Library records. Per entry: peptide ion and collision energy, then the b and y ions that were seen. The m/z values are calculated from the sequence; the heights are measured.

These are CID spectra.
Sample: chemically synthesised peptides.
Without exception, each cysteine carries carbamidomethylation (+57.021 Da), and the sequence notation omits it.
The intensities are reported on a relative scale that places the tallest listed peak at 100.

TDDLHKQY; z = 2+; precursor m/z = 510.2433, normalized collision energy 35
182.0812: 14 = y1 | 217.0819: 20 = b2 | 288.1505: 5 = y4 2+ | 310.1397: 11 = y2 | 332.1089: 41 = b3 | 344.6925: 11 = y5 2+ |
355.6770: 4 = b6 2+ | 402.2060: 89 = y6 2+ | 419.7063: 100 = b7 2+ | 438.2347: 38 = y3 | 445.1929: 9 = b4 | 459.7194: 21 = y7 2+ |
575.2936: 42 = y4 | 582.2518: 30 = b5 | 688.3777: 16 = y5 | 710.3468: 36 = b6 | 803.4046: 21 = y6 | 838.4053: 13 = b7 |
918.4316: 2 = y7

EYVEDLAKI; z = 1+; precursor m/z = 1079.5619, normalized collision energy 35
331.2340: 7 = y3 | 392.1816: 10 = b3 | 444.3181: 23 = y4 | 521.2242: 14 = b4 | 559.3450: 21 = y5 | 636.2512: 16 = b5 |
688.3876: 18 = y6 | 749.3352: 53 = b6 | 787.4560: 15 = y7 | 820.3723: 100 = b7 | 948.4673: 20 = b8 | 950.5193: 16 = y8

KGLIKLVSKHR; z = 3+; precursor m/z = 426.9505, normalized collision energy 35
156.5926: 1 = y2 2+ | 175.1190: 9 = y1 | 264.1561: 4 = y4 2+ | 299.2078: 1 = b3 | 312.1779: 16 = y2 | 313.6903: 11 = y5 2+ |
327.2391: 2 = b6 2+ | 370.2323: 15 = y6 2+ | 376.7733: 7 = b7 2+ | 412.2918: 12 = b4 | 434.2798: 5 = y7 2+ | 440.2728: 7 = y3 |
484.3368: 10 = b9 2+ | 490.8218: 7 = y8 2+ | 527.3049: 27 = y4 | 540.3868: 7 = b5 | 547.3638: 11 = y9 2+ | 552.8662: 3 = b10 2+ |
575.8746: 100 = y10 2+ | 626.3733: 11 = y5 | 653.4709: 2 = b6 | 739.4573: 7 = y6 | 752.5392: 1 = b7 | 839.5713: 3 = b8 |
867.5523: 1 = y7

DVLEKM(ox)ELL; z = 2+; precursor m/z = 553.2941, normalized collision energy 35
215.1026: 12 = b2 | 245.1860: 4 = y2 | 328.1867: 6 = b3 | 431.2048: 7 = b7 2+ | 446.2464: 52 = y7 2+ | 457.2293: 8 = b4 |
487.7468: 100 = b8 2+ | 495.7806: 1 = y8 2+ | 521.2640: 3 = y4 | 649.3589: 14 = y5 | 732.3597: 3 = b6 | 778.4015: 20 = y6 |
861.4022: 22 = b7 | 891.4856: 24 = y7 | 974.4863: 31 = b8

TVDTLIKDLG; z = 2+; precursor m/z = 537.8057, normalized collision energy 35
189.1234: 2 = y2 | 201.1234: 23 = b2 | 304.1503: 3 = y3 | 316.1503: 10 = b3 | 329.7103: 2 = y6 2+ | 386.2342: 2 = b7 2+ |
417.1980: 8 = b4 | 432.2453: 40 = y4 | 437.7477: 7 = y8 2+ | 443.7477: 13 = b8 2+ | 500.2897: 68 = b9 2+ | 530.2820: 8 = b5 |
545.3293: 47 = y5 | 643.3661: 20 = b6 | 658.4134: 18 = y6 | 759.4611: 17 = y7 | 771.4611: 15 = b7 | 874.4880: 100 = y8 |
886.4880: 32 = b8 | 999.5721: 2 = b9

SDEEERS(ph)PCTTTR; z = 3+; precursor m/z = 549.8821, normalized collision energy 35
175.1190: 10 = y1 | 203.0663: 32 = b2 | 239.6346: 1 = y4 2+ | 276.1666: 3 = y2 | 332.1089: 15 = b3 | 368.1763: 40 = y6 2+ |
373.6512: 3 = b6 2+ | 377.2143: 18 = y3 | 451.6755: 7 = y7 2+ | 457.1504: 9 = b7 2+ | 461.1514: 15 = b4 | 478.2620: 35 = y4 |
505.6768: 26 = b8 2+ | 529.7261: 50 = y8 2+ | 585.6921: 43 = b9 2+ | 590.1940: 4 = b5 | 594.2474: 27 = y9 2+ | 636.2159: 4 = b10 2+ |
638.2927: 9 = y5 | 658.7687: 37 = y10 2+ | 686.7397: 3 = b11 2+ | 723.2900: 100 = y11 2+ | 735.3454: 7 = y6 | 737.2636: 3 = b12 2+ |
746.2952: 5 = b6 | 780.8034: 8 = y12 2+ | 902.3438: 1 = y7 | 913.2935: 7 = b7

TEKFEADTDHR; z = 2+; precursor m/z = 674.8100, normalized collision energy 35
231.0975: 5 = b2 | 312.1779: 100 = y2 | 359.1925: 7 = b3 | 427.2048: 2 = y3 | 495.7174: 2 = y8 2+ | 506.2609: 23 = b4 |
528.2525: 32 = y4 | 559.7649: 45 = y9 2+ | 624.2862: 4 = y10 2+ | 635.3035: 23 = b5 | 643.2794: 23 = y5 | 706.3406: 9 = b6 |
714.3165: 29 = y6 | 821.3676: 24 = b7 | 843.3591: 44 = y7 | 922.4153: 4 = b8 | 990.4276: 68 = y8 | 1037.4421: 82 = b9 |
1118.5225: 8 = y9 | 1174.5011: 11 = b10

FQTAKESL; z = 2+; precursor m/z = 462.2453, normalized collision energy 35
219.1339: 3 = y2 | 276.1343: 49 = b2 | 377.1819: 6 = b3 | 388.7111: 3 = y7 2+ | 396.6980: 4 = b7 2+ | 448.2191: 2 = b4 |
476.2715: 4 = y4 | 547.3086: 13 = y5 | 576.3140: 1 = b5 | 648.3563: 100 = y6 | 705.3566: 4 = b6 | 776.4149: 1 = y7 |
792.3887: 7 = b7

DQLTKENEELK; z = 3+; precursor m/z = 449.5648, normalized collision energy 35
244.0928: 16 = b2 | 260.1969: 4 = y2 | 357.1768: 3 = b3 | 381.1874: 2 = y6 2+ | 389.2395: 1 = y3 | 495.7588: 21 = y8 2+ |
544.2487: 3 = b9 2+ | 552.3008: 100 = y9 2+

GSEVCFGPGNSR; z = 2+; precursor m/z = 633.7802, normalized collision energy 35
262.1510: 15 = y2 | 274.1034: 9 = b3 | 294.1484: 2 = y6 2+ | 367.6826: 2 = y7 2+ | 373.1718: 17 = b4 | 376.1939: 7 = y3 |
433.2154: 3 = y4 | 447.6980: 10 = y8 2+ | 497.2322: 36 = y9 2+ | 530.2681: 61 = y5 | 533.2025: 25 = b5 | 561.7535: 10 = y10 2+ |
587.2896: 100 = y6 | 605.2695: 24 = y11 2+ | 680.2708: 36 = b6 | 734.3580: 60 = y7 | 737.2923: 24 = b7 | 834.3451: 3 = b8 |
891.3665: 5 = b9 | 894.3887: 85 = y8 | 993.4571: 20 = y9 | 1005.4095: 11 = b10 | 1092.4415: 7 = b11

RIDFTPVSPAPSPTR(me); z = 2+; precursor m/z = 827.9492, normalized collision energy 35
270.1924: 4 = b2 | 370.2085: 3 = y7 2+ | 385.2194: 63 = b3 | 387.2350: 3 = y3 | 458.7480: 2 = b8 2+ | 507.2744: 1 = b9 2+ |
532.2878: 9 = b4 | 562.3090: 8 = y11 2+ | 571.3198: 5 = y5 | 591.3193: 1 = b11 2+ | 633.3355: 12 = b5 | 634.8353: 4 = b12 2+ |
635.8431: 1 = y12 2+ | 642.3569: 3 = y6 | 683.3617: 2 = b13 2+ | 730.3882: 2 = b6 | 733.8856: 1 = b14 2+ | 739.4097: 13 = y7 |
749.8986: 2 = y14 2+ | 916.4887: 14 = b8 | 925.5101: 2 = y9 | 1013.5414: 2 = b9 | 1022.5629: 33 = y10 | 1084.5786: 29 = b10 |
1123.6106: 14 = y11 | 1268.6633: 13 = b12 | 1270.6790: 100 = y12 | 1385.7059: 6 = y13 | 1466.7638: 9 = b14 | 1498.7900: 5 = y14

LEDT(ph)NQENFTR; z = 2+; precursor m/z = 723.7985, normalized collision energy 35
243.1339: 10 = b2 | 276.1666: 14 = y2 | 358.1609: 6 = b3 | 423.2350: 22 = y3 | 537.2780: 35 = y4 | 539.1749: 4 = b4 |
545.2217: 6 = y8 2+ | 602.7352: 4 = y9 2+ | 653.2178: 7 = b5 | 666.3206: 100 = y5 | 667.2565: 15 = y10 2+ | 781.2764: 7 = b6 |
794.3792: 19 = y6 | 908.4221: 15 = y7 | 910.3190: 5 = b7 | 1024.3619: 7 = b8 | 1089.4360: 6 = y8 | 1171.4303: 4 = b9 |
1204.4630: 13 = y9 | 1272.4780: 2 = b10

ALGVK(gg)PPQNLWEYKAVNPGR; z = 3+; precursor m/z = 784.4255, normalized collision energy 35
242.1499: 1 = b3 | 341.2183: 3 = b4 | 443.2361: 2 = y4 | 453.2638: 2 = b8 2+ | 542.3045: 2 = y5 | 566.8273: 1 = b10 2+ |
583.3562: 25 = b5 | 610.3146: 2 = y10 2+ | 613.3416: 4 = y6 | 723.8781: 23 = y12 2+ | 741.4366: 2 = y7 | 836.4337: 6 = y14 2+ |
884.9601: 100 = y15 2+ | 904.4999: 1 = y8 | 905.5203: 1 = b8 | 955.0201: 2 = b16 2+ | 1006.0291: 29 = y16 2+ | 1055.5632: 1 = y17 2+ |
1084.0740: 6 = y18 2+

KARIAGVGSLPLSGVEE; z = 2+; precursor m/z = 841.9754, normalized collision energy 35
277.1030: 3 = y2 | 356.2405: 5 = b3 | 376.1714: 1 = y3 | 433.1929: 1 = y4 | 469.3245: 5 = b4 | 520.2249: 9 = y5 |
525.8246: 2 = b11 2+ | 540.3616: 11 = b5 | 582.3666: 5 = b12 2+ | 597.3831: 8 = b6 | 625.8826: 15 = b13 2+ | 633.3090: 3 = y6 |
654.3933: 14 = b14 2+ | 696.4515: 30 = b7 | 703.9276: 100 = b15 2+ | 730.3618: 91 = y7 | 742.4094: 4 = y15 2+ | 753.4730: 9 = b8 |
768.4489: 95 = b16 2+ | 777.9279: 17 = y16 2+ | 930.4778: 2 = y9 | 953.5891: 96 = b10 | 987.4993: 9 = y10 | 1050.6418: 5 = b11 |
1086.5677: 3 = y11 | 1143.5892: 7 = y12 | 1163.7260: 25 = b12 | 1214.6263: 3 = y13 | 1250.7579: 4 = b13 | 1307.7794: 3 = b14 |
1327.7103: 2 = y14 | 1406.8478: 5 = b15 | 1483.8115: 2 = y15 | 1554.8486: 3 = y16